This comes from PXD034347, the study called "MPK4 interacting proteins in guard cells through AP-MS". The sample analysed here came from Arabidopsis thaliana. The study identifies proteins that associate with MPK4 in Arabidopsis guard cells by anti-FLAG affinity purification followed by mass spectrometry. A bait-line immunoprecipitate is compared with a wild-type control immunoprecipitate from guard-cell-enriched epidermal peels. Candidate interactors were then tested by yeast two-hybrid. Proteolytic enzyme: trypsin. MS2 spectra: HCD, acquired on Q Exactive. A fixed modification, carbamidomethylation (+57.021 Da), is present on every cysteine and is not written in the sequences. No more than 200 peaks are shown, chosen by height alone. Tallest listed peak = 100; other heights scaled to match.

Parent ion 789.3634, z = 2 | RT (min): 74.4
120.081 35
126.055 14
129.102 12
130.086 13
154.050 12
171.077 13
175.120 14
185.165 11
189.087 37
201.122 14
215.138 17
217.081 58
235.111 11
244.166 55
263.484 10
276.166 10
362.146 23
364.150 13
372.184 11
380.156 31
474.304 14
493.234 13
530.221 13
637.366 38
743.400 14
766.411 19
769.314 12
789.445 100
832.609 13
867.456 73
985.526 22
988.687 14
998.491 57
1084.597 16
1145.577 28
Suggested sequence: SETDFMTEYVVTR, probability 99%
Mods: none
Chemical formula: C68H104N16O25S
Monoisotopic mass: 1576.7079 Da
Precursor mass error: +2.7 ppm
Intensity explained: 48%
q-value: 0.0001
Observed mass: 1576.712 Da
Assignments: 120.081 is imm. F, 175.120 is y1, 189.087 is a2, 201.122 is int(VT), 217.081 is b2, 276.166 is y2, 364.150 is int(TDF), 474.304 is y4, 637.366 is y5, 766.411 is y6, 867.456 is y7, 998.491 is y8, 1145.577 is y9